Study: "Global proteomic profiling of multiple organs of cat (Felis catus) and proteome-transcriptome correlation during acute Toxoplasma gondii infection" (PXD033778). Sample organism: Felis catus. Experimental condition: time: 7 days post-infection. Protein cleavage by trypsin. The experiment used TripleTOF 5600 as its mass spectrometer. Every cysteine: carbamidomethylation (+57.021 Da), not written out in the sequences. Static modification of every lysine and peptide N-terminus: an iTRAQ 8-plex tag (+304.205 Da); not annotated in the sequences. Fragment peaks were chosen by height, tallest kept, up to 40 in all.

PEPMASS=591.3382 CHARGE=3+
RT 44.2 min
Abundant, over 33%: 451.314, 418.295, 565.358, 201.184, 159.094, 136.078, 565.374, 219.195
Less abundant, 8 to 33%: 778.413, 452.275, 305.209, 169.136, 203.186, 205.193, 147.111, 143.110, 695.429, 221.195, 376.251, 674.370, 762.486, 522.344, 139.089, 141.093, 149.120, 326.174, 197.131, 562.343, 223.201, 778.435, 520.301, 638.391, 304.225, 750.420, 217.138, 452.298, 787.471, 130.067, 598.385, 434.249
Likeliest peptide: SLTGDWIPFK
Probability correct: 0.90
Modified residues: only the fixed ones | Monoisotopic mass: 1771.0130 Da | Error: -11.4 ppm | Share of listed intensity explained: 19% | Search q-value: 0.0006 | Protein: Tudor domain-containing protein 7 (TDRD7, A0ABI7WQS6) | Position in protein: 33-42 | Measured neutral mass: 1770.993 Da
Fragment matches:
- y1, 451.314
- imm(W), 159.094
- y3, 695.429
- b5, 778.435
- y2, 598.385